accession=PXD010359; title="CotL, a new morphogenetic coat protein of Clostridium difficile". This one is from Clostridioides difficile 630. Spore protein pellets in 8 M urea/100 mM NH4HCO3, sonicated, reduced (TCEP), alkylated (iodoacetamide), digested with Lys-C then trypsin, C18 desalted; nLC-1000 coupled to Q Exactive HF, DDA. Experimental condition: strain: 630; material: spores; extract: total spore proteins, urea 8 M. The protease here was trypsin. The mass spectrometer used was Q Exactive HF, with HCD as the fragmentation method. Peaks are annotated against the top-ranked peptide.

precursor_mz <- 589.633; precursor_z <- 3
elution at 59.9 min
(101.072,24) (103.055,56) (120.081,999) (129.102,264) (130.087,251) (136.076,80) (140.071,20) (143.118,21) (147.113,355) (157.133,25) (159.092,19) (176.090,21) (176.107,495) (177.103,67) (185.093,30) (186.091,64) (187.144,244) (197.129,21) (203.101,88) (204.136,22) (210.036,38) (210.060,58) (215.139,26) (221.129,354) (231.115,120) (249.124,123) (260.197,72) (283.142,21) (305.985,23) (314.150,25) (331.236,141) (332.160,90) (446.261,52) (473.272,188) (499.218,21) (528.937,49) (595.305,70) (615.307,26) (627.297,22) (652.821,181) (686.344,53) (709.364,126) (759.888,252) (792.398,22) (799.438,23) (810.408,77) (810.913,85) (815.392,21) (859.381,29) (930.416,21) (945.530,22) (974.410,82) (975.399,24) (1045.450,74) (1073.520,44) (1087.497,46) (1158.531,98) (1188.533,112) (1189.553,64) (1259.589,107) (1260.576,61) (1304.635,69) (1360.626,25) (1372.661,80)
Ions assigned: 120.081 imm F, 129.102 y1-H2O, 130.087 y1-NH3, 147.113 y1, 185.093 int(TT-H2O), 187.144 int(TI-CO), 197.129 int(TI-H2O), 203.101 int(TT), 215.139 int(TI), 221.129 a2, 231.115 b2-H2O, 249.124 b2, 260.197 y2, 331.236 y3, 332.160 b3-H2O, 446.261 y4, 473.272 y8++, 595.305 y10++, 652.821 y11++, 709.364 y12++, 759.888 y13++, 810.408 y14++, 810.913 y14++ isotope, 945.530 y8, 1304.635 y11
What it could be:
1. FTTIDEDTRIEDAIK: very high, 99%
Formula: C76H123N19O29
Calculated mass: 1765.8734 Da
Bond coverage: 10 of 14
Protein: Transcriptional regulator, sigma-54-dependent (prdR, Q17ZY8)
Protein positions: 18-32
Residues whose order the peaks leave open: E6-D7, T8-E11